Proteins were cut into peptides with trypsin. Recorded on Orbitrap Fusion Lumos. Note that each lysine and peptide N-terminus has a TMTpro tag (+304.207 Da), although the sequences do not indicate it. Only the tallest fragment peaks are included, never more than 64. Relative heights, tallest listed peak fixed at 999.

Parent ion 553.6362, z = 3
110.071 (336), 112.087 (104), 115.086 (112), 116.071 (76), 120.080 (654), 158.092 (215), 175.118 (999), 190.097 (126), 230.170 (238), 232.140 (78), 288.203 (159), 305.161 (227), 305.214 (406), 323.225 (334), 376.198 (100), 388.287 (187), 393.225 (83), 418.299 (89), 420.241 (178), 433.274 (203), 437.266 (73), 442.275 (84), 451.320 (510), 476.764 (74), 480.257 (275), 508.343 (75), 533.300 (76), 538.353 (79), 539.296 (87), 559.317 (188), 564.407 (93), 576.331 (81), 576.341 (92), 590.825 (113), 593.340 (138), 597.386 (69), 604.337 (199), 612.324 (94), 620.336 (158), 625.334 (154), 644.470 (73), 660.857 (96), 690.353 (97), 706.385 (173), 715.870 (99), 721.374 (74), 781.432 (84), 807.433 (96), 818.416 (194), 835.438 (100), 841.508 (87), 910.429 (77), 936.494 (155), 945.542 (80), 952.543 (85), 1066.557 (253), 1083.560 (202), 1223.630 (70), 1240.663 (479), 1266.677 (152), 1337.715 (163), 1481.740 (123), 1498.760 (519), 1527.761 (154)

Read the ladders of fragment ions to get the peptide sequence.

Precursor (3+) at m/z 553.6362: neutral mass 1657.887 Da.

y ladder, read from the C-terminal end, beginning with water plus a proton (19.018):
y1 175.118: +156.100 = R
y3 393.225: +218.107 = perhaps A + F (order unknown)
y4 480.257: +87.032 = S
y5 593.340: +113.083 = L/I
y7 835.438: +242.098 = perhaps N + Q (order unknown)
y8 936.494: +101.056 = T
y9 1083.560: +147.066 = F
From the final y ion to the whole peptide (MH+): 575.33 = perhaps D + R, after taking off the terminal +304.21 (order unknown)

In the b series, reading runs from the N-terminus and begins at a proton (1.007):
b1 420.241: +419.234 = D with the terminal +304.21
b2 576.341: +156.100 = R
b? 1066.557: +490.216 = an unread stretch
b? 1266.677: +200.120 = perhaps L/I + S, or T + V (order unknown)
b? 1337.715: +71.038 = A
Taking water and the last b ion from MH+ leaves 303.17 = perhaps F + R (order unknown)

Between the cleavages of b 1337.715 and y 175.118, by the precursor mass: 147.07 = F

The steps fix DRFT<gap 242.098>LSAFR, where a mass stands for residues that they leave open. L is written for L/I.

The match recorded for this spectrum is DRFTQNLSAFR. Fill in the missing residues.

242.098 = QN (calculated 242.102)
Peptide mass: 1657.886 Da (calculated).

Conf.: 99%
Assignments:
y1 175.12
immonium F 120.08
tag ion 305.21
y4 480.26
b6 1066.56
y2-17 305.16
y1-17 158.09
y9 1083.56
y7-17 818.42
b2-17 559.32
b1 420.24
b3-17 706.39
b9 1337.72
y10(2+) 620.34
y8 936.49
b8-17(2+) 625.33
b8 1266.68
y5 593.34
immonium R-17 112.09
y3-17 376.20
y7 835.44
y6-17 690.35
b4-17 807.43
b9-17(2+) 660.86
b2 576.34
y3 393.23
b5(2+) 476.76